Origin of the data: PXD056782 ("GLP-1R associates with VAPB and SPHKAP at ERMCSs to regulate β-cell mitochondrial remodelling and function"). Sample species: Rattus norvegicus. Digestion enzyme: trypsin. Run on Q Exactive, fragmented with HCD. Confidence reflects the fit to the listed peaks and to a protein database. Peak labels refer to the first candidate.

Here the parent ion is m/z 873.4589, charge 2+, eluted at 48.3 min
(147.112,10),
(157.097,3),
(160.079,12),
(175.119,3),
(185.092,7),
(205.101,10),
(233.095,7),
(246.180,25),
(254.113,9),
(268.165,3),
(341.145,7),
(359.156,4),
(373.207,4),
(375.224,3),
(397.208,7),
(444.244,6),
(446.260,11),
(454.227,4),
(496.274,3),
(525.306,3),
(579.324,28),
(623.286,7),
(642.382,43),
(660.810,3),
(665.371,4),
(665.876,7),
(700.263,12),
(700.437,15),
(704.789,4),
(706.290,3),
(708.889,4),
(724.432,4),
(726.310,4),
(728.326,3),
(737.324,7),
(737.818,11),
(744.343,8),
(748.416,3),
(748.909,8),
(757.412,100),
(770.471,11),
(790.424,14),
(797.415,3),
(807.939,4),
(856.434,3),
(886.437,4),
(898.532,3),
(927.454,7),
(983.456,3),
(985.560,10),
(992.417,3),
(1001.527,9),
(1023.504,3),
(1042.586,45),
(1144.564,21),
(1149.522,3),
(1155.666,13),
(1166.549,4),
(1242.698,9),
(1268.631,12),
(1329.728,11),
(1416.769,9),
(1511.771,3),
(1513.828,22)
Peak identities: 147.112 [y1] | 157.097 [int(PS-CO)] | 185.092 [int(PS)] | 205.101 [a2] | 233.095 [b2] | 246.180 [y2] | 268.165 [int(PVA)] | 359.156 [int(PSSS)] | 375.224 [y3] | 397.208 [int(PVAE)] | 446.260 [y4] | 496.274 [int(PVAEV)] | 642.382 [y6] | 665.371 [y13++] | 708.889 [y14++] | 748.416 [y15-H2O++] | 748.909 [y15-NH3++] | 757.412 [y15++] | 770.471 [y7] | 807.939 [y16++] | 898.532 [y8] | 985.560 [y9] | 1042.586 [y10] | 1155.666 [y11] | 1242.698 [y12] | 1329.728 [y13] | 1416.769 [y14] | 1513.828 [y15]
Candidate sequences:
  MTPSSSLGSQKPVAEVK [high, 99%]
Chemical formula: C74H128N20O26S
Precursor mass error: +0.2 ppm
Explained intensity: 60%
Backbone bonds with an ion: 15 of 16
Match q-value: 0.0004
From protein: Senataxin (Setx, A0A8I5ZYQ6)
Protein's organism: Rattus norvegicus
Order taken from the database: P12-V13